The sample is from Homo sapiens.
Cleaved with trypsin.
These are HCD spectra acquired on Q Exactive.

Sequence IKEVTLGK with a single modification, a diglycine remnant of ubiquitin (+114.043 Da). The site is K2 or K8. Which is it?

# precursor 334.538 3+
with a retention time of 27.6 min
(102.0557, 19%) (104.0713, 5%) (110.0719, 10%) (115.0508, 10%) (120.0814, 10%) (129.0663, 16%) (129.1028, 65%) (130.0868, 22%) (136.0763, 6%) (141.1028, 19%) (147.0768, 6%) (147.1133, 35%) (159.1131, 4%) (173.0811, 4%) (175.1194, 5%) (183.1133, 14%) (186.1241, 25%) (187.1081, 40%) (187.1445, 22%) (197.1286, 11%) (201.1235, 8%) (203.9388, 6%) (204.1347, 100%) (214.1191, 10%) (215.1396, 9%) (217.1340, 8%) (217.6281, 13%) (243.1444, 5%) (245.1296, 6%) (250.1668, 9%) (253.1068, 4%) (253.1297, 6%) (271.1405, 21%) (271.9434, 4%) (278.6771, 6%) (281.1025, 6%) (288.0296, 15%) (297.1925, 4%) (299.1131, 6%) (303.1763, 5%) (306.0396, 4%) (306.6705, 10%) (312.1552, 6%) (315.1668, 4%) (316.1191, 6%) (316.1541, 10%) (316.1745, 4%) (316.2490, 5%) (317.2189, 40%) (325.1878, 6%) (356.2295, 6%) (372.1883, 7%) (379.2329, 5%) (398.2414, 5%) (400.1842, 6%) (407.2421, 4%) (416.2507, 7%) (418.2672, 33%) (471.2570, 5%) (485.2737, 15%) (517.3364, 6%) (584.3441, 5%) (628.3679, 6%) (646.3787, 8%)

The peptide is IK[GG]EVTLGK; the site is K2. A fit to y_1 at 147.1133, y_2 at 204.1347 and y_3 at 317.2189 is obtained with K2 and not with K8.

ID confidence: secure
Peak annotations:
y_1	147.1133
y_2	204.1347
y_3	317.2189
y_3++	159.1131
y_4	418.2672
y_5	517.3364
y_6	646.3787
b_2	356.2295
b_3	485.2737
b_4	584.3441
y_1-H2O	129.1028
y_1-NH3	130.0868
y_2-H2O	186.1241
y_2-NH3	187.1081
y_4-NH3++	201.1235
y_5-H2O++	250.1668
y_6-H2O	628.3679
internal-TL-CO	187.1445
internal-TL-H2O	197.1286
internal-TL	215.1396
internal-K[GG]E	372.1883
internal-K[GG]EV	471.2570
immonium E	102.0557